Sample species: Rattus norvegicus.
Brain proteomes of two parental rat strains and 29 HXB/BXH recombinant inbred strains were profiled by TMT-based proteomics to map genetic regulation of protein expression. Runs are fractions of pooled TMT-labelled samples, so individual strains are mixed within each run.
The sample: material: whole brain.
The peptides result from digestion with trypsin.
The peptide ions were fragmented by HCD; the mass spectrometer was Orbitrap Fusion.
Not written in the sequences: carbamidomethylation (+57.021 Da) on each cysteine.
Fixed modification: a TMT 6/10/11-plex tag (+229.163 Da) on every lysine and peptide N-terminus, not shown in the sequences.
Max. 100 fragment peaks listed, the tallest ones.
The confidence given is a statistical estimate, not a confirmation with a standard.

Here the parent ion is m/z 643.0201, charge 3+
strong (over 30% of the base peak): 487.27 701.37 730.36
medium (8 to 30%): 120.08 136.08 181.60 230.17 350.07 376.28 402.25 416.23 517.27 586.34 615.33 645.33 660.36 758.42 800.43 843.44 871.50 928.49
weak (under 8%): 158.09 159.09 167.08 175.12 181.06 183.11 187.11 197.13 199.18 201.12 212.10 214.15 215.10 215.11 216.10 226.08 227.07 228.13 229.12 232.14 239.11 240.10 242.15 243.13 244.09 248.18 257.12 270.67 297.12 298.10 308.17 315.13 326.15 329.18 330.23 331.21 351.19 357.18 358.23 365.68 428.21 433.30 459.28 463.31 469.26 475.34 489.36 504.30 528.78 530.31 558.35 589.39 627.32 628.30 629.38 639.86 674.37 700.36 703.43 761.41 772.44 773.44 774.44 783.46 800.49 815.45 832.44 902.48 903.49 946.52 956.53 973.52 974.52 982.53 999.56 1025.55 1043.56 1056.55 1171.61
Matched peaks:
ion	m/z
y1-NH3	158.09
y1	175.12
internal VD-CO	187.11
internal EV-CO	201.12
internal QL-CO	214.15
internal VD	215.10
y2-NH3	215.11
internal QD-CO	216.10
internal VQ	228.13
internal EV	229.12
tag ion	230.17
y2	232.14
internal QL	242.15
internal QD	244.09
internal QQ	257.12
internal QDA	315.13
a1	330.23
y3	331.21
internal IQD	357.18
b1	358.23
y4	402.25
internal IQDA	428.21
a2	459.28
b2-H2O	469.26
b2	487.27
y5	517.27
a3	558.35
b3	586.34
y6-H2O	627.32
y6-NH3	628.30
y6	645.33
b4	701.37
y7	758.42
a5	772.44
b5	800.43
y8	871.50
b6	928.49
y9-NH3	982.53
y9	999.56
b7	1056.55
Potential peptides:
1. QEVDVQQLIQDAVGR (confident)
Formula: C79[13C]4H140N23[15N]O28 | Theoretical neutral mass: 1926.0373 Da | Mass error: +0.6 ppm | Matched intensity: 52% | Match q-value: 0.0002 | Protein's organism: Rattus norvegicus | Precursor neutral mass: 1926.038 Da